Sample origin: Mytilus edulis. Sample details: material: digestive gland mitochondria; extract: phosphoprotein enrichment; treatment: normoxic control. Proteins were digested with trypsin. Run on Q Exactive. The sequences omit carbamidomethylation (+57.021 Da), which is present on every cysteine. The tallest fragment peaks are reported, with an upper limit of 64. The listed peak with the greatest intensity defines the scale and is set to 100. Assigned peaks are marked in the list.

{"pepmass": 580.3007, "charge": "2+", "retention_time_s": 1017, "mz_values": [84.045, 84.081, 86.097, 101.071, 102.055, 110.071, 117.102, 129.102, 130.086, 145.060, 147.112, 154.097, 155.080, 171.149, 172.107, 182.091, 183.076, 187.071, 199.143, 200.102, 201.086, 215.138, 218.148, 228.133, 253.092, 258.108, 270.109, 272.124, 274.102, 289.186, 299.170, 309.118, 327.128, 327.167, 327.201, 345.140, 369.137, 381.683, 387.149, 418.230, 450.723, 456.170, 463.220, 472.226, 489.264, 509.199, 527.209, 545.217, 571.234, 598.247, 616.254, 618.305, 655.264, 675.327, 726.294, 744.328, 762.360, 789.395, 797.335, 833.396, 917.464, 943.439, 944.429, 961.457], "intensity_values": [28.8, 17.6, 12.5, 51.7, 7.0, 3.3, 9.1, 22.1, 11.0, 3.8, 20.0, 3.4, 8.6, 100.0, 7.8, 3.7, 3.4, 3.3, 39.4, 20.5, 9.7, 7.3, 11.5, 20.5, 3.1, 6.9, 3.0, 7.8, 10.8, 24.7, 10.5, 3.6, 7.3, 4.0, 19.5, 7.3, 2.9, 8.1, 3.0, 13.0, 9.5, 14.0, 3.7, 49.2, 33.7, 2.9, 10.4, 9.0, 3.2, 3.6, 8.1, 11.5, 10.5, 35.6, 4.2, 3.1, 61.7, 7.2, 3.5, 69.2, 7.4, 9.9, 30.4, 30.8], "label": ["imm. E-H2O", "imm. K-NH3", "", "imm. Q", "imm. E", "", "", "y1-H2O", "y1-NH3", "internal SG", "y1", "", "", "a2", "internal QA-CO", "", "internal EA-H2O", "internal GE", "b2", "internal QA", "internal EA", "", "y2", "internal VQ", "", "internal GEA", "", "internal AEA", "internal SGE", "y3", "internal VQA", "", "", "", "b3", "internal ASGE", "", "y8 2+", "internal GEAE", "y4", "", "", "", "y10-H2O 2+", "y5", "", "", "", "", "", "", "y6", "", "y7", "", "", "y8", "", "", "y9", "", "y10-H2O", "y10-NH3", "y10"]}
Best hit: VVQASGEAEAAK (0.99)
Modifications: none | Molecular formula: C48H82N14O19 | Precursor mass error: -1.1 ppm | Intensity explained: 83% | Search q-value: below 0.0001 | Taxon: Mytilus edulis | Precursor neutral mass: 1158.587 Da